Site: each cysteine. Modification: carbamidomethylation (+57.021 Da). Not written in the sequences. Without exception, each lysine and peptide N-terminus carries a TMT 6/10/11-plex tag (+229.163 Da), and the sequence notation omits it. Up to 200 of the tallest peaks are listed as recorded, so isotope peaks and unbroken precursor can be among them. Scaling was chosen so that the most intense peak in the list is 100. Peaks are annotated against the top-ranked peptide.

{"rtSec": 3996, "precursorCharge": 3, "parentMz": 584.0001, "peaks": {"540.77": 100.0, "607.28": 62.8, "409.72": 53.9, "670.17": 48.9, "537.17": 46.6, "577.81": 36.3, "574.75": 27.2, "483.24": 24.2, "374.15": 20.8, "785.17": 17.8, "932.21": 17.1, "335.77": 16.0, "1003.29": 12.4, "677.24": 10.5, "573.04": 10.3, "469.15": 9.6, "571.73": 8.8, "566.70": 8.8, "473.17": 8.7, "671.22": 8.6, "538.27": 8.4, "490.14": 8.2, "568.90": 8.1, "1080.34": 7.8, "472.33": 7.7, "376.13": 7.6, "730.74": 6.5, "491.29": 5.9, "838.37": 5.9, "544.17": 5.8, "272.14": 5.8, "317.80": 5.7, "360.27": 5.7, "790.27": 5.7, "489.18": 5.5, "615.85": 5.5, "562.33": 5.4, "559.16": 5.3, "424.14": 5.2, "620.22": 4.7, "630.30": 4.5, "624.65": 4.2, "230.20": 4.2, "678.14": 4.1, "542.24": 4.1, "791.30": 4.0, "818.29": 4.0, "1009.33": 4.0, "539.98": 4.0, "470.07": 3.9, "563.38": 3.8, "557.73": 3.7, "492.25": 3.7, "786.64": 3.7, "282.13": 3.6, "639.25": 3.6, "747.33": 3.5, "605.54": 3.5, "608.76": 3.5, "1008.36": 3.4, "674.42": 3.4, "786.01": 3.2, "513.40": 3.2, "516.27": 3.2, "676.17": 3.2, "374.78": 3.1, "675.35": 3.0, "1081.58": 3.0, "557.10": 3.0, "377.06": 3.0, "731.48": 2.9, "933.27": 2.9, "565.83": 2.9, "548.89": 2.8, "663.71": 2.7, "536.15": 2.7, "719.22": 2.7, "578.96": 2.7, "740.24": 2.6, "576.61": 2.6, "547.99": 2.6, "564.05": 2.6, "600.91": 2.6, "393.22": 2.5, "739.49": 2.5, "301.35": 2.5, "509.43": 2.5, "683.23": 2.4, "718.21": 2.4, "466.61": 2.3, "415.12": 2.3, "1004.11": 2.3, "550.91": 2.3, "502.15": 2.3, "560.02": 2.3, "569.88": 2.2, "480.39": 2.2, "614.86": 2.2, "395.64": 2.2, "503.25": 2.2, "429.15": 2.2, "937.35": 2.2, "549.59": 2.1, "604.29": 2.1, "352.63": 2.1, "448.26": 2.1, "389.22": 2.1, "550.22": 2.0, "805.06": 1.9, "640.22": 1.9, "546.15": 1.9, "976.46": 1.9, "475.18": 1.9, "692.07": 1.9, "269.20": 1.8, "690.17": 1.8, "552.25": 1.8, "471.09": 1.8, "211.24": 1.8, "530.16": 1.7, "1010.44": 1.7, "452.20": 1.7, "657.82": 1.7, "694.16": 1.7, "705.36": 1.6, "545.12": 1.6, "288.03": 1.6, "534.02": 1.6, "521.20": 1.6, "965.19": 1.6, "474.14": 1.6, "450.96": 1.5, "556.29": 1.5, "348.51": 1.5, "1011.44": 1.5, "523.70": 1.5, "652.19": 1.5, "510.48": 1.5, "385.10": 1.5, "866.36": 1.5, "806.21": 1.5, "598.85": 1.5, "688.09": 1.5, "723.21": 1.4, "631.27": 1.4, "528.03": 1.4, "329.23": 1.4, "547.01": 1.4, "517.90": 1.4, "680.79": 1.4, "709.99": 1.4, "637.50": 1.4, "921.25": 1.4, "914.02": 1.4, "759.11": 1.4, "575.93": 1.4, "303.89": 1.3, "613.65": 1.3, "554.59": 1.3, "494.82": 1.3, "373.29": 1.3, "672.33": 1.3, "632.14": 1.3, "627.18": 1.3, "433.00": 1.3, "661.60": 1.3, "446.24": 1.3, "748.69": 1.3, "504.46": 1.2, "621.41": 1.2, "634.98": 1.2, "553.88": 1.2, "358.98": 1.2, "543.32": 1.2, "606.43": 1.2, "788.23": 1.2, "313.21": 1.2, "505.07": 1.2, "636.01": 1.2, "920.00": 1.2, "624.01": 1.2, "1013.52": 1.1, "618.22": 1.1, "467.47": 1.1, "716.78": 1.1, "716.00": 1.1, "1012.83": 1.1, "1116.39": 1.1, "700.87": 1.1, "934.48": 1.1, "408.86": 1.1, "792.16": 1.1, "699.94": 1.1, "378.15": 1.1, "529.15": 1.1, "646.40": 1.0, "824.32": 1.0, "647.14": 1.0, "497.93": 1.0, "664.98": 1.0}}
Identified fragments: 573.04 (y5), 670.17 (y6 +P), 335.77 (y6(2+)), 785.17 (y7 +D), 932.21 (y8 +F), 1003.29 (y9 +A), 607.28 (y11(2+) +PL), 424.14 (b2 +GH), 537.17 (b3 +I), 747.33 (b5 +PL), 374.15 (b5(2+)), 818.29 (b6 +A), 409.72 (b6(2+)), 483.24 (b7(2+) +F), 1080.34 (b8 +D), 540.77 (b8(2+)), 577.81 (parent-H2O(3+)), 538.27 (b3 isotope), 671.22 (y6 isotope), 786.01 (y7 isotope), 933.27 (y8 isotope), 1004.11 (y9 isotope)
Possible peptides:
  GHIPLAFDPTSIPR 99%
PTMs: only the fixed ones
Share of listed intensity explained: 51%
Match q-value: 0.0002
Observed mass: 1748.978 Da

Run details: The sample comes from Mus musculus. Digestion of the proteins employed trypsin. Method used for fragmentation: CID. MS2 resolution: low (0.5 m/z tolerance).